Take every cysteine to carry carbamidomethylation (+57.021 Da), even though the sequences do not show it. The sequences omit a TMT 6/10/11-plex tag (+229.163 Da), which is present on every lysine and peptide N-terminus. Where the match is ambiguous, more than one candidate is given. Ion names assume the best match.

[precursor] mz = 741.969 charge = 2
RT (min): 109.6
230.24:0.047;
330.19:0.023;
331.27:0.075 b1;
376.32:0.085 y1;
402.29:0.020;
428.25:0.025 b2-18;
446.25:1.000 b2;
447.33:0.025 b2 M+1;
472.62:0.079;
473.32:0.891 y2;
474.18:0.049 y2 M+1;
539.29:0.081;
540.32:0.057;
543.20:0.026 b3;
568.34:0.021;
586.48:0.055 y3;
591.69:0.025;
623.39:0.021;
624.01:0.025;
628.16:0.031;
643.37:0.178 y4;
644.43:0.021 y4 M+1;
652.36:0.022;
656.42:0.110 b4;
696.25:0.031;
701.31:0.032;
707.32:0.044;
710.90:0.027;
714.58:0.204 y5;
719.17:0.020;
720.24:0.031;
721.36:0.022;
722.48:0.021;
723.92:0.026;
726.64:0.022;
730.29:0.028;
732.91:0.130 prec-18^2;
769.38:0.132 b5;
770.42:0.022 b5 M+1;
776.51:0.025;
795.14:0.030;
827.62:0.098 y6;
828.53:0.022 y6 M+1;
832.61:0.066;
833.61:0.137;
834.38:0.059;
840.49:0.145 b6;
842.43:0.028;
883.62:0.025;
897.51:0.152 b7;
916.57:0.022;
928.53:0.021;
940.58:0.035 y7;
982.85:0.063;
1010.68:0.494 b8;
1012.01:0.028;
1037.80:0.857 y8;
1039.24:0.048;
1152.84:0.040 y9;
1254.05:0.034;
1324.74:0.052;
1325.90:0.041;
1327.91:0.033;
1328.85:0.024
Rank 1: TDPILAGIPK
Confidence in the match: 99%
Molecular formula: C63[13C]8H121N13[15N]2O18
Backbone bonds with an ion: 9 of 9
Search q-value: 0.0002
Protein: Vps53 (PAPYR_3146, A0ABQ8UMX6)
Observed mass: 1481.923 Da

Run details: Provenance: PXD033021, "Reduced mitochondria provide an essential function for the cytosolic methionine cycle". The specimen is from Paratrimastix pyriformis. Sample conditions: material: cells; tmt channels: differential centrifugation subcellular fractions (LOPIT). Peptides were produced with trypsin as the protease. Spectra were acquired by CID fragmentation; the instrument was Orbitrap Fusion. Fragments were measured at unit resolution, so match them within 0.5 m/z.